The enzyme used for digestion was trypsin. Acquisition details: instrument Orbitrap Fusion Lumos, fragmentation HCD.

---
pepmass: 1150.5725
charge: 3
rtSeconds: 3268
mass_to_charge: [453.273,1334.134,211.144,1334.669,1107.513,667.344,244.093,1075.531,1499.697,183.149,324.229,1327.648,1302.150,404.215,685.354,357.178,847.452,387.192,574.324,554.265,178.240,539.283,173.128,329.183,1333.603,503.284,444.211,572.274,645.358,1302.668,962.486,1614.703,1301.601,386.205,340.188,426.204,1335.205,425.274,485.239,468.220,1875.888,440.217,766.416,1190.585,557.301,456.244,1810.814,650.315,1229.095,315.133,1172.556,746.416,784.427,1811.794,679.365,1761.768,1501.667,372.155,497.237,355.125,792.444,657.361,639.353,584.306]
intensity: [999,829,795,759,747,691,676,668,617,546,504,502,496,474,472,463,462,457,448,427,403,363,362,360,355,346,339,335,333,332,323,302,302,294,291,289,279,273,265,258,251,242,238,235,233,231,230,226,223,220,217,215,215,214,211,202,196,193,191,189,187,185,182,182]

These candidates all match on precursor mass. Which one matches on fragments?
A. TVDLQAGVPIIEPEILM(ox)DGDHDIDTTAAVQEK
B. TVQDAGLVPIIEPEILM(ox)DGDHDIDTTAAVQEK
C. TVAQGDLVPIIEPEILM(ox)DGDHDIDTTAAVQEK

Answer: B, TVQDAGLVPIIEPEILM(ox)DGDHDIDTTAAVQEK. Match counts for b and y ions: 17 for A, 19 for B and 17 for C.

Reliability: 0.99
Explained peaks:
m/z 173.128: a(2)+
m/z 183.149: int PI-CO
m/z 211.144: int PI
m/z 244.093: int QD
m/z 315.133: int QDA
m/z 324.229: int PII
m/z 329.183: b(3)+
m/z 340.188: int IEP
m/z 357.178: int VQE
m/z 372.155: int QDAG
m/z 386.205: y(3)-H2O+
m/z 387.192: y(3)-NH3+
m/z 404.215: y(3)+
m/z 426.204: b(4)-H2O+
m/z 444.211: b(4)+
m/z 453.273: int PIIE
m/z 497.237: b(5)-H2O+
m/z 503.284: y(4)+
m/z 554.265: b(6)-H2O+
m/z 557.301: y(5)-NH3+
m/z 572.274: b(6)+
m/z 574.324: y(5)+
m/z 645.358: y(6)+
m/z 657.361: a(7)+
m/z 667.344: b(7)-H2O+
m/z 679.365: int PIIEPE
m/z 685.354: b(7)+
m/z 746.416: y(7)+
m/z 766.416: b(8)-H2O+
m/z 784.427: b(8)+
m/z 847.452: y(8)+
m/z 962.486: y(9)+
m/z 1107.513: y(20)++
m/z 1172.556: y(11)-H2O+
m/z 1190.585: y(11)+
m/z 1302.150: b(24)++
m/z 1327.648: y(12)+
m/z 1499.697: y(14)+
m/z 1614.703: y(15)+
m/z 1761.768: y(16)+